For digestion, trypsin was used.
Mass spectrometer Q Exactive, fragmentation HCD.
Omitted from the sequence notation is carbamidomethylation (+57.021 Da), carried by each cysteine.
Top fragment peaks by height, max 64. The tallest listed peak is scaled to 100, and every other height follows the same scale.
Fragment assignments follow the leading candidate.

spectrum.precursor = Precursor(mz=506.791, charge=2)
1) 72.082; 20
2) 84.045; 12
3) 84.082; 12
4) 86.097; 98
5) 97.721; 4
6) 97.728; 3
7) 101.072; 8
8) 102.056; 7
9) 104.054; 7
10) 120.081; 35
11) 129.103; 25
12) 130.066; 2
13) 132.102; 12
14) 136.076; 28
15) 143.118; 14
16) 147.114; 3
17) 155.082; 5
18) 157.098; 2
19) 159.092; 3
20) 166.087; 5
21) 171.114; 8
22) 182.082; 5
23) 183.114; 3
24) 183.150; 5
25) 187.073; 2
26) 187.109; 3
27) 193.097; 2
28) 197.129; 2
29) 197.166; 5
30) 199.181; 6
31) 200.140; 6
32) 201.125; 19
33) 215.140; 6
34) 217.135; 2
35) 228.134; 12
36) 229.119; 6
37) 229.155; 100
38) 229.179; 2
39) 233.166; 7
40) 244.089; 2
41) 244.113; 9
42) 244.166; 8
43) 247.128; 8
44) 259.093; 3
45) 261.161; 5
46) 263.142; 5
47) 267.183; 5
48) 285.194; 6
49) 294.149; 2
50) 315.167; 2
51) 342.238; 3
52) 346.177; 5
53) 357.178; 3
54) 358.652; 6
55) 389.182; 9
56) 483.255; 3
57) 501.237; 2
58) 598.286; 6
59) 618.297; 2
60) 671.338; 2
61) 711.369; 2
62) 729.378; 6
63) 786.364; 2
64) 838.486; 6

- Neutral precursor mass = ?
  1011.567 Da = 2 × (m/z − 1.00728).

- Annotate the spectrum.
  imm(V) 72.08
imm(E-H2O) 84.05
imm(L/I) 86.10
imm(Q) 101.07
imm(E) 102.06
int(VG-CO) 129.10
y1 132.10
a2 143.12
int(VG) 157.10
b2 171.11
int(GE) 187.07
int(SV) 187.11
a3 200.14
b3 228.13
y2 229.16
int(SVQ) 315.17
y3 342.24
b4 357.18
b7 671.34

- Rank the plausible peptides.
  AVGESVQIPL (0.98)

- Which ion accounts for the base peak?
  The signal at m/z 229.155 is annotated y2: the last 2 residues (PL), charge 1+.

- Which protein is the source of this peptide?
  UDP-glucose 4-epimerase (NEMVEDRAFT_v1g237812, A7RFA6), residues 89 to 98; it is shared, with other genes numbering 1.